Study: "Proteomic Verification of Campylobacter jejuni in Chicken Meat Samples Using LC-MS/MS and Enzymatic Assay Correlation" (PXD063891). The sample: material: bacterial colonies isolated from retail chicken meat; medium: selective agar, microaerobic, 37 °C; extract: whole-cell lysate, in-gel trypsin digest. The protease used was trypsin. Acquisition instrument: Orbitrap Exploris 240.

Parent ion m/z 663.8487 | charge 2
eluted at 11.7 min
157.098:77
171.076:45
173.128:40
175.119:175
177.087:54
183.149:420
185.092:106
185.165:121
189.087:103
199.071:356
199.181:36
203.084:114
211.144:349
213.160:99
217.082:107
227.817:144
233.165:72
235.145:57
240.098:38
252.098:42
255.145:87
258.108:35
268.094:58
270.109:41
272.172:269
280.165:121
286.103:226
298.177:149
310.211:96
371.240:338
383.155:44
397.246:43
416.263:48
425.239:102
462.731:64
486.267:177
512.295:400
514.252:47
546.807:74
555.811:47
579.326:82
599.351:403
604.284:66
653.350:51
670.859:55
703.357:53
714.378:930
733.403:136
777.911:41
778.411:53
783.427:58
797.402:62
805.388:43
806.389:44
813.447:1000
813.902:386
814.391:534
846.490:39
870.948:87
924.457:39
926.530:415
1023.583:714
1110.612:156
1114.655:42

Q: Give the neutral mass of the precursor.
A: First m/z − 1.00728, then × 2: 1325.683 Da.

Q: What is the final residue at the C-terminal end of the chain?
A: Arginine, i.e. R.

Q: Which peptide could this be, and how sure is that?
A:
- DTSPLVDLDVPR | 99%

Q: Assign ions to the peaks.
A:
157.10 → internal SP-CO
175.12 → y1+
183.15 → internal PL-CO
185.09 → internal SP
185.17 → internal LV-CO
189.09 → a2+
199.07 → b2-H2O+
211.14 → internal PL
213.16 → internal LV
217.08 → b2+
255.15 → y2-NH3+
272.17 → y2+
280.17 → internal SPL-H2O
286.10 → b3-H2O+
298.18 → internal SPL
310.21 → internal PLV
371.24 → y3+
383.16 → b4-H2O+
397.25 → internal SPLV
425.24 → internal PLVD
486.27 → y4+
512.30 → y9++
514.25 → b5+
546.81 → y10-H2O++
555.81 → y10++
599.35 → y5+
653.35 → internal PLVDLD
714.38 → y6+
813.45 → y7+
926.53 → y8+
1023.58 → y9+
1110.61 → y10+

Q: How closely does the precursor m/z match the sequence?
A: Referenced to the computed m/z of 663.8486, the error is +0.1 ppm.

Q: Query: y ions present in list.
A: y1, y2, y3, y4, y5, y6, y7, y8, y9 and y10.

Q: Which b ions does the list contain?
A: b2 and b5.